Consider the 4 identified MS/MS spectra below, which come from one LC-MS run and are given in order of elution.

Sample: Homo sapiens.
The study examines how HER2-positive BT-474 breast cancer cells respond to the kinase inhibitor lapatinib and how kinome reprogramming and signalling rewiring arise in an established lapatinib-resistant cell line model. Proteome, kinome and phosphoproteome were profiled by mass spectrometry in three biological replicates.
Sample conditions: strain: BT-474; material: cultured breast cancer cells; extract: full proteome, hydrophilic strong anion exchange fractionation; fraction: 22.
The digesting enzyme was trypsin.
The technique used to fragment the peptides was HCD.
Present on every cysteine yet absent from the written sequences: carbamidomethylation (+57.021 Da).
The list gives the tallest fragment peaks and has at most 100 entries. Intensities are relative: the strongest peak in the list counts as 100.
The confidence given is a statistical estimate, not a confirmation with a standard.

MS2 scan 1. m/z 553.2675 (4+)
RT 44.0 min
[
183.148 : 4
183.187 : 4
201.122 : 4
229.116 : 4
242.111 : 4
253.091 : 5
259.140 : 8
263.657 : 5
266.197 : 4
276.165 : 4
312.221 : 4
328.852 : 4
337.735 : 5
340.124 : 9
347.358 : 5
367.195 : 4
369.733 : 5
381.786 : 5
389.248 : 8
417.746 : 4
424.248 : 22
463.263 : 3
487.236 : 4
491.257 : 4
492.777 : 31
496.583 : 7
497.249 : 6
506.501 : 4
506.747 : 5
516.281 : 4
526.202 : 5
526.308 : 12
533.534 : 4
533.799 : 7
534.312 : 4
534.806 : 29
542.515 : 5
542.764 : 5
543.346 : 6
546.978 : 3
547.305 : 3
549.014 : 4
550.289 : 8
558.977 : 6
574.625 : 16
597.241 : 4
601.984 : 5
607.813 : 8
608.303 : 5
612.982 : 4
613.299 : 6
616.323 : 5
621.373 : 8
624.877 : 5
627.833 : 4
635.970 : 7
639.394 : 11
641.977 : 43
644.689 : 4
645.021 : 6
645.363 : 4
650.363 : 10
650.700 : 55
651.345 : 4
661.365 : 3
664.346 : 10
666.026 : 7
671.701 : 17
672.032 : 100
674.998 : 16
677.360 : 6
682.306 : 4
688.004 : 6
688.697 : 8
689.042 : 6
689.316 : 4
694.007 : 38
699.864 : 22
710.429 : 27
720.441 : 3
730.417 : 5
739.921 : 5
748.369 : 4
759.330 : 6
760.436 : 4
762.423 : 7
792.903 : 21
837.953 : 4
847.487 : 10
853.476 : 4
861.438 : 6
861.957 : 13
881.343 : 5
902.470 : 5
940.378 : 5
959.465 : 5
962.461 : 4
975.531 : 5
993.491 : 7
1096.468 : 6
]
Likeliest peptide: (+43.01)-SGVSDHWALDDHHALHLTR
Posterior probability: 99%
Could also be: -
Monoisotopic mass: 2209.0413 Da
Error: -0.2 ppm
Protein: Methylcrotonoyl-CoA carboxylase beta chain, mitochondrial (MCCC2, Q9HCC0)
Peak labels:
mz,ion
259.140,a3
263.657,y4 2+
276.165,y2
328.852,y8 3+
340.124,int(SDH)
367.195,y9 3+
389.248,y3
424.248,y7 2+
492.777,y8 2+
506.501,y17 4+
526.202,int(SDHW)
526.308,y4
549.014,parent-NH3 4+
550.289,y9 2+
574.625,y14 3+
639.394,y5
641.977,y16 3+
664.346,y11 2+
674.998,y17 3+
694.007,y18 3+
699.864,y12 2+
710.429,y6
792.903,y13 2+
847.487,y7
861.438,y14 2+
962.461,y16 2+

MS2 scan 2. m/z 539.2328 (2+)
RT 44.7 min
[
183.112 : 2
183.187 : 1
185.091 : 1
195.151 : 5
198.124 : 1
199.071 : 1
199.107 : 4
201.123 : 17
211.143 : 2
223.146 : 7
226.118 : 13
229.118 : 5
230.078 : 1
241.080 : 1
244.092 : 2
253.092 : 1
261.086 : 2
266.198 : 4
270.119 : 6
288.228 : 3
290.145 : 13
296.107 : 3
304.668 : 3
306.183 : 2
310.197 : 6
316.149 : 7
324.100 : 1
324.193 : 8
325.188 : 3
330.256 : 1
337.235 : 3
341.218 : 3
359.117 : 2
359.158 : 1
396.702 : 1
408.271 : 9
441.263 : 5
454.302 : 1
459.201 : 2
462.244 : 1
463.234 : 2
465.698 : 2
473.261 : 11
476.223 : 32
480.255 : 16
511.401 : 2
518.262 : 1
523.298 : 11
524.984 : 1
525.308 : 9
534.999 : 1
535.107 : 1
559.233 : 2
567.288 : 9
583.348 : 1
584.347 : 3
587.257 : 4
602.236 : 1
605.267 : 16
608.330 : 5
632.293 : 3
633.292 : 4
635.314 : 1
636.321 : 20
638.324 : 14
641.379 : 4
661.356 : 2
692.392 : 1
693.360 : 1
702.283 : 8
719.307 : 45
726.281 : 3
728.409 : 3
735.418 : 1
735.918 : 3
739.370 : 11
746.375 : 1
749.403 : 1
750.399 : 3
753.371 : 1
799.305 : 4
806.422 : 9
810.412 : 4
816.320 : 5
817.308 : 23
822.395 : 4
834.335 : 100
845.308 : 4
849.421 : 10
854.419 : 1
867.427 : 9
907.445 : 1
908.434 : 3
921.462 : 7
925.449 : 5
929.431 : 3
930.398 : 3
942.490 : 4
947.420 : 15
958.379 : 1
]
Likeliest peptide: (+43.01)-SLDNEWDR
Posterior probability: 99%
Could also be: -
Monoisotopic mass: 1076.4523 Da
Error: -1.2 ppm
Protein: YLP motif-containing protein 1 (YLPM1, P49750)
Peak labels:
mz,ion
201.123,int(LD-CO)
226.118,b2-H2O
229.118,int(LD)
230.078,int(DN)
244.092,int(NE)
290.145,y2
359.117,int(DNE)
359.158,b3
459.201,y3-NH3
465.698,y7-NH3 2+
476.223,y3
587.257,y4-H2O
602.236,b5
605.267,y4
702.283,y5-NH3
719.307,y5
816.320,y6-H2O
817.308,y6-NH3
834.335,y6
930.398,y7-NH3
947.420,y7

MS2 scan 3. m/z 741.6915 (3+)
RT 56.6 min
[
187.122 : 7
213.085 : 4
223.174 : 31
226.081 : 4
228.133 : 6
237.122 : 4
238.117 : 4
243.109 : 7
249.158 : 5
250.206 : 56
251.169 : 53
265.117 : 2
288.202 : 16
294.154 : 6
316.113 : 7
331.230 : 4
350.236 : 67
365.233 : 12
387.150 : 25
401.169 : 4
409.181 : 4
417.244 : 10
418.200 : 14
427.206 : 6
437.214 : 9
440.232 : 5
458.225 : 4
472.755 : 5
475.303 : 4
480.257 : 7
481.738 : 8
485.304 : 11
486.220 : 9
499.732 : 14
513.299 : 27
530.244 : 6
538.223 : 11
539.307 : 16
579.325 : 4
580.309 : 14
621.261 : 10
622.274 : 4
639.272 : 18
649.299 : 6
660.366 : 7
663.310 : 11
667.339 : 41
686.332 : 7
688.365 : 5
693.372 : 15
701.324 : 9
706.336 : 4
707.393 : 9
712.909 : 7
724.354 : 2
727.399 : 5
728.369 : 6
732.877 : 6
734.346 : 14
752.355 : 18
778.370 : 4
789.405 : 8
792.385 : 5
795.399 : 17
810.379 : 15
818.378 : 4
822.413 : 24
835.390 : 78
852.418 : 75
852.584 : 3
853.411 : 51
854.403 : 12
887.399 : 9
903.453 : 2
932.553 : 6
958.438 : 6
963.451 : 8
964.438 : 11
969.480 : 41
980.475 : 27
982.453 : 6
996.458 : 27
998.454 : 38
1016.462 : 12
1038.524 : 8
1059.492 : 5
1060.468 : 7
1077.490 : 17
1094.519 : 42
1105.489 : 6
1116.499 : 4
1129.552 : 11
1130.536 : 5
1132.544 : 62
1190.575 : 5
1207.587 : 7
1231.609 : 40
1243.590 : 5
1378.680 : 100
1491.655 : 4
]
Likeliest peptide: (+43.01)-LHDETLTYLNQGQSYEIR
Posterior probability: 99%
Could also be: -
Monoisotopic mass: 2222.0604 Da
Error: -3.5 ppm
Peak labels:
mz,ion
288.202,y2
294.154,b2
409.181,b3
417.244,y3
418.200,b7-H2O 2+
427.206,b7 2+
481.738,y8-H2O 2+
499.732,b8-H2O 2+
538.223,b4
580.309,y4
621.261,b5-H2O
639.272,b5
667.339,y5
686.332,b11 2+
734.346,b6-H2O
752.355,b6
778.370,y6-NH3
795.399,y6
835.390,b7-H2O
852.418,y7
853.411,b7
963.451,y8-NH3
980.475,y8
998.454,b8-H2O
1016.462,b8
1077.490,y9-NH3
1094.519,y9
1129.552,b9
1190.575,y10-NH3
1243.590,b10

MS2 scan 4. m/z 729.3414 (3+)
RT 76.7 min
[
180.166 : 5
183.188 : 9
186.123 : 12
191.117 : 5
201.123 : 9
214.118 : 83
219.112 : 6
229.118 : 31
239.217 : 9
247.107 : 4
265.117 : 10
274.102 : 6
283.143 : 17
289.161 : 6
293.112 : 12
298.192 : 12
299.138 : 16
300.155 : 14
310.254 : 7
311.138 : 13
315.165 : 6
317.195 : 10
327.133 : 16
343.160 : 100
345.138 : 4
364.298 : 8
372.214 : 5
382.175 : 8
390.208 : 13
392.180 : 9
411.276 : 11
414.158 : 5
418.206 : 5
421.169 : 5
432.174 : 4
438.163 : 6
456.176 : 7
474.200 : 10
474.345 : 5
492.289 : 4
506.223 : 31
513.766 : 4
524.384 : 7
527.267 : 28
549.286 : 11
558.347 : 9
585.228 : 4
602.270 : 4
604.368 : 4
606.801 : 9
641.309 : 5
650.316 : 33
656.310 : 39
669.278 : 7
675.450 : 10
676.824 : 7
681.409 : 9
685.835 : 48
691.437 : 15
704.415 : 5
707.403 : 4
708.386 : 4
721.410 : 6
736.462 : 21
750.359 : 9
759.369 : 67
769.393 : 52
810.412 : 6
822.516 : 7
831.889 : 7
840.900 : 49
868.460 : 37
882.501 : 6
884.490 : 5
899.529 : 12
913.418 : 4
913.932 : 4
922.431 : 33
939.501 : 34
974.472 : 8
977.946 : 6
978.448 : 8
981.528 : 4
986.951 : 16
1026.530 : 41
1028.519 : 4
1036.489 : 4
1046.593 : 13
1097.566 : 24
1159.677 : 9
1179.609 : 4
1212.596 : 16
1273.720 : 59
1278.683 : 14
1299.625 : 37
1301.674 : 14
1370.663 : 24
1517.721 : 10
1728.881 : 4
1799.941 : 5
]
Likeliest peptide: (+43.01)-AVEYYFASDASAVIEHTNR
Posterior probability: 99%
Could also be: -
Monoisotopic mass: 2185.0076 Da
Error: -2.4 ppm
Protein: Glutamine--fructose-6-phosphate aminotransferase [isomerizing] 1 (GFPT1, Q06210)
Peak labels:
mz,ion
186.123,a2
191.117,int(FA-CO)
201.123,int(VE-CO)
214.118,b2
219.112,int(FA)
229.118,int(VE)
265.117,int(EY-CO)
274.102,int(ASD)
283.143,int(YF-CO)
289.161,y2
293.112,int(EY)
299.138,int(YY-CO)
311.138,int(YF)
315.165,a3
327.133,int(YY)
343.160,b3
345.138,int(ASDA)
382.175,int(YFA)
390.208,y3
392.180,int(VEY)
421.169,int(FASD)
438.163,int(EYY-H2O)
456.176,int(EYY)
474.200,int(YYF)
506.223,b4
513.766,y9 2+
527.267,y4
549.286,y10 2+
606.801,y11 2+
641.309,y12-H2O 2+
650.316,y12 2+
656.310,y5
676.824,y13-H2O 2+
685.835,y13 2+
750.359,y14-H2O 2+
759.369,y14 2+
769.393,y6
831.889,y15-H2O 2+
840.900,y15 2+
868.460,y7
913.418,y16-H2O 2+
922.431,y16 2+
939.501,y8
977.946,y17-H2O 2+
978.448,y17-NH3 2+
986.951,y17 2+
1026.530,y9
1036.489,y18 2+
1097.566,y10
1212.596,y11
1299.625,y12
1370.663,y13
1517.721,y14